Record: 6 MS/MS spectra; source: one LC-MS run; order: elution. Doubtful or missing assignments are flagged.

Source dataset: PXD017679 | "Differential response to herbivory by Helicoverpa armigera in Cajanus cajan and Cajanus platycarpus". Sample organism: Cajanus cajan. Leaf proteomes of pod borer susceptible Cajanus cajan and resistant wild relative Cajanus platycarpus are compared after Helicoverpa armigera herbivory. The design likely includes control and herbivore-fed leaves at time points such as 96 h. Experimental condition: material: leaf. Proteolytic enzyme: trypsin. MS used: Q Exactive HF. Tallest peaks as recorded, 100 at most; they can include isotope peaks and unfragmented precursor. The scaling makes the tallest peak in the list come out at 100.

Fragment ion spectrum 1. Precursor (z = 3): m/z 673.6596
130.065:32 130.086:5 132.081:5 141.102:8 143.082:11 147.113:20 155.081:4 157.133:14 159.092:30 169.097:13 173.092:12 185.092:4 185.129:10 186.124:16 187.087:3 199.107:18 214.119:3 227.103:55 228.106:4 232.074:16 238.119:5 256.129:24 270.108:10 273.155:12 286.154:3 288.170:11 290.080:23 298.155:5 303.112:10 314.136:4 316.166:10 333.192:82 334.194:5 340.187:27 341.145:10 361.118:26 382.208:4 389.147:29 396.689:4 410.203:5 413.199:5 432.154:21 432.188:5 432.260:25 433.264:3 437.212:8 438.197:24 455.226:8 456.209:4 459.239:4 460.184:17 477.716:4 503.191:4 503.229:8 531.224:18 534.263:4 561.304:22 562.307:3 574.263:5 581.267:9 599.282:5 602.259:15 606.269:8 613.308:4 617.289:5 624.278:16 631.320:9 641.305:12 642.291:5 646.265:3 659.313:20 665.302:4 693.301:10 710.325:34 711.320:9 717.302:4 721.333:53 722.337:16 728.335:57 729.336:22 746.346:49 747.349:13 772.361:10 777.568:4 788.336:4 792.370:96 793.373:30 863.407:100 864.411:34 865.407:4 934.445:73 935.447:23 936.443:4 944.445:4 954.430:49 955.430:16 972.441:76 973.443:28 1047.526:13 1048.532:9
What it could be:
1. EASK(cam)WSPELAAAC(cam)EVWK - moderate
What each peak is: y1-NH3 (130.086), int AA (143.082), y1 (147.113), int LA-CO (157.133), W immonium (159.092), a2 (173.092), int SP (185.092), int LA (185.129), int PE-CO (199.107), int AAA (214.119), int PE (227.103), int PE isotope (228.106), int AC(cam) (232.074), b3-H2O (270.108), int SK(cam) (273.155), int VW (286.154), int C(cam)E (290.080), int AAC(cam) (303.112), int SPE (314.136), y2-NH3 (316.166), y2 (333.192), y2 isotope (334.194), int PEL (340.187), int AC(cam)E (361.118), int C(cam)EV (389.147), y6^2+ (396.689), b7-H2O^2+ (413.199), int AAC(cam)E (432.154), y3 (432.260), y3 isotope (433.264), b4-H2O (455.226), b4-NH3 (456.209), int AC(cam)EV (460.184), b8-H2O^2+ (477.716), b9-H2O^2+ (534.263), y4 (561.304), y4 isotope (562.307), a5 (631.320), b5-H2O (641.305), b5-NH3 (642.291), b5 (659.313), y5 (721.333), y5 isotope (722.337), b6-H2O (728.335), b6-H2O isotope (729.336), b6 (746.346), b6 isotope (747.349), y6 (792.370), y6 isotope (793.373), y7 (863.407), y7 isotope (864.411), y7 2nd isotope (865.407), y8 (934.445), y8 isotope (935.447), y8 2nd isotope (936.443), a8 (944.445), b8-H2O (954.430), b8-H2O isotope (955.430), b8 (972.441), b8 isotope (973.443), y9 (1047.526), y9 isotope (1048.532)

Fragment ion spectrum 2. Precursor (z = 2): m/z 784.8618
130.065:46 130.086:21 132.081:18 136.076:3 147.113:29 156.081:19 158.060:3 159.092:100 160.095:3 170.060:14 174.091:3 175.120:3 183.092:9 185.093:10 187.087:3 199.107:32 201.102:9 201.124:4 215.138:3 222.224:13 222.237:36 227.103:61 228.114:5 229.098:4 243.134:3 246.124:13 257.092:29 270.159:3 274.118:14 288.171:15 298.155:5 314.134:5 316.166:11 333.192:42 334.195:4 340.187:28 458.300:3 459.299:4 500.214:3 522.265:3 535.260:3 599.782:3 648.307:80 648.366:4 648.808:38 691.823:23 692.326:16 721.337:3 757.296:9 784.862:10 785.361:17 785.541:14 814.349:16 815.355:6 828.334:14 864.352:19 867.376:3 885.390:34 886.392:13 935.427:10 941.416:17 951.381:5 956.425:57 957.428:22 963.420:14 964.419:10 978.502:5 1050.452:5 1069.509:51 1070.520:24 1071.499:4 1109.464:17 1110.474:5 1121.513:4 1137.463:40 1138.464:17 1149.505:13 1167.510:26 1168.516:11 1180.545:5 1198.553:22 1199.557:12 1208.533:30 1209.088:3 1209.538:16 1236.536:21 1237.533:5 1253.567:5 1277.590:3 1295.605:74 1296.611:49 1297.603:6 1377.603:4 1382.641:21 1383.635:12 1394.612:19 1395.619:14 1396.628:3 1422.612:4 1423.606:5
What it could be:
1. WSPELAAAC(cam)EVWK + a sodium ion in place of a proton (+21.982 Da) (site open) - high
What each peak is: y1-NH3 (130.086), y1 (147.113), W immonium (159.092), W immonium isotope (160.095), int SP (185.093), int PE-CO (199.107), int EL-CO (215.138), int PE (227.103), int EL (243.134), a2 (246.124), b2 (274.118), int SPE (314.134), y2-NH3 (316.166), y2 (333.192), y2 isotope (334.195), int PEL (340.187), b4 (500.214), y9^2+ (535.260), y10^2+ (599.782), y11^2+ (648.307), y11^2+ isotope (648.808), y12^2+ (691.823), y12^2+ isotope (692.326), precursor^2+ (784.862), precursor^2+ isotope (785.361), y6 (814.349), y6 isotope (815.355), y7-H2O (867.376), y7 (885.390), y7 isotope (886.392), y8 (956.425), y8 isotope (957.428), y9 (1069.509), y9 isotope (1070.520), a10 (1109.464), a10 isotope (1110.474), b10 (1137.463), b10 isotope (1138.464), y10-H2O (1180.545), y10 (1198.553), y10 isotope (1199.557), a11 (1208.533), a11 isotope (1209.538), b11 (1236.536), b11 isotope (1237.533), y11-H2O (1277.590), y11 (1295.605), y11 isotope (1296.611), y11 2nd isotope (1297.603), y12 (1382.641), y12 isotope (1383.635), a12 (1394.612), a12 isotope (1395.619), a12 2nd isotope (1396.628), b12 (1422.612), b12 isotope (1423.606)

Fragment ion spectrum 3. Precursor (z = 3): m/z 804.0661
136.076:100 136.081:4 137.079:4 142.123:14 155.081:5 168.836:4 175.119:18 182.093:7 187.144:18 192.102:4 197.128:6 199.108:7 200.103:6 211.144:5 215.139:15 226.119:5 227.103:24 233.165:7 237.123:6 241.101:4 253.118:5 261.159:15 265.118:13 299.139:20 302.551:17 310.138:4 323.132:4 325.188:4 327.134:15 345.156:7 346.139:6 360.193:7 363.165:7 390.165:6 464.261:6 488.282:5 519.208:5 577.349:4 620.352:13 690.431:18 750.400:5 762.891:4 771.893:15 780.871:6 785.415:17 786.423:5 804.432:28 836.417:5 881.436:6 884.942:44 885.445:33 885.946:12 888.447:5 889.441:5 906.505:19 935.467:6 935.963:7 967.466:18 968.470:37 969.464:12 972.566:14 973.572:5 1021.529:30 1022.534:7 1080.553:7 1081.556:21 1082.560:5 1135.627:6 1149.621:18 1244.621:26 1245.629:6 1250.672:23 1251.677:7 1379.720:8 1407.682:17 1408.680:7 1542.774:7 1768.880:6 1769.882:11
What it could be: no confident match

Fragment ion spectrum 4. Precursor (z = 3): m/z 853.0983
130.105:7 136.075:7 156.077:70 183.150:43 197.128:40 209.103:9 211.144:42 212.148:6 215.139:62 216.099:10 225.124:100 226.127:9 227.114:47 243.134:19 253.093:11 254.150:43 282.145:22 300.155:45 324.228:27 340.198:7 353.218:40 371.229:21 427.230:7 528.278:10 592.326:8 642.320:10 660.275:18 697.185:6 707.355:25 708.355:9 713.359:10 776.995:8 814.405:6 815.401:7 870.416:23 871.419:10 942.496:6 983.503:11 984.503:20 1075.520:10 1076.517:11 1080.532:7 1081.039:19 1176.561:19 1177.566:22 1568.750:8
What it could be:
1. ELGVPIIMHDYLTGGFTANTSLAH - very high
Mods: none
Calculated monoisotopic mass: 2556.2683 Da
Backbone bonds with an ion: 12 of 23
Cleavage: one end was not made by the enzyme
Order taken from the database: E1-L2, V4-L12, G14-F16
What each peak is: Y immonium (136.075), y1 (156.077), int PI-CO (183.150), int VP (197.128), y2-H2O (209.103), int PI (211.144), int PI isotope (212.148), a2 (215.139), int NT (216.099), b2-H2O (225.124), b2-H2O isotope (226.127), y2 (227.114), b2 (243.134), int HD (253.093), int GVP (254.150), b3-H2O (282.145), b3 (300.155), int PII (324.228), y3 (340.198), y4 (427.230), y5 (528.278), int PIIMH (592.326), y6 (642.320), int PIIMHD (707.355), int PIIMHD isotope (708.355), y7 (713.359), y8 (814.405), y11 (1075.520), y11 isotope (1076.517), y12 (1176.561), y12 isotope (1177.566)

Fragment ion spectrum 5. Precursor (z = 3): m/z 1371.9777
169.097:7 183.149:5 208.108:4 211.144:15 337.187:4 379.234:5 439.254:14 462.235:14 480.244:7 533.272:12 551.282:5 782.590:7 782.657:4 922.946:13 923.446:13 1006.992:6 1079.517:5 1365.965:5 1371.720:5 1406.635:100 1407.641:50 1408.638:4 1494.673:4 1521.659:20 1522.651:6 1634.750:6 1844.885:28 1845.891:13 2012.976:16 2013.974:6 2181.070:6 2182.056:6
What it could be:
1. QPIGTAAQSQDDGKDYQEPAPAPLIDPSEFTSWSFYR as its M+1 isotope - low
What each peak is: int PA (169.097), int PI-CO (183.149), b2-H2O (208.108), int PI (211.144), int PAPA (337.187), int PAPL (379.234), int PLID (439.254), b5-NH3 (480.244), b6-NH3 (551.282), y15^2+ (922.946), y15^2+ isotope (923.446), y17^2+ (1006.992), b11-H2O (1079.517), precursor-NH3^3+ (1365.965), y11 (1406.635), y11 isotope (1407.641), y11 2nd isotope (1408.638), b15-H2O (1494.673), y12 (1521.659), y12 isotope (1522.651), y13 (1634.750), y15 (1844.885), y15 isotope (1845.891), y17 (2012.976), y17 isotope (2013.974), y19 (2181.070), y19 isotope (2182.056)

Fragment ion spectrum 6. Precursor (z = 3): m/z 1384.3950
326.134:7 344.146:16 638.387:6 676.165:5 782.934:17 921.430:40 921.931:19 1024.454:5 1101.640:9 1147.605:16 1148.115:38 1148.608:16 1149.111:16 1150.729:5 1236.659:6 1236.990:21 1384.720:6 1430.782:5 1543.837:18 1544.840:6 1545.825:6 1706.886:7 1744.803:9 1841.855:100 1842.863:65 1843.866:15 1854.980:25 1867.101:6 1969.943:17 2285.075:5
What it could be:
1. EVDVPVVGGHAGVTILPLLSQVKPPSSFTAEETEYLTNR as its M+1 isotope - low
What each peak is: b3-H2O (326.134), b3 (344.146), int PLLSQV (638.387), y16^2+ (921.430), y16^2+ isotope (921.931), b15 (1430.782), b16 (1543.837), b16 isotope (1544.840), y32^2+ (1706.886), y15 (1744.803), y16 (1841.855), y16 isotope (1842.863), y16 2nd isotope (1843.866), b19 (1867.101), y17 (1969.943)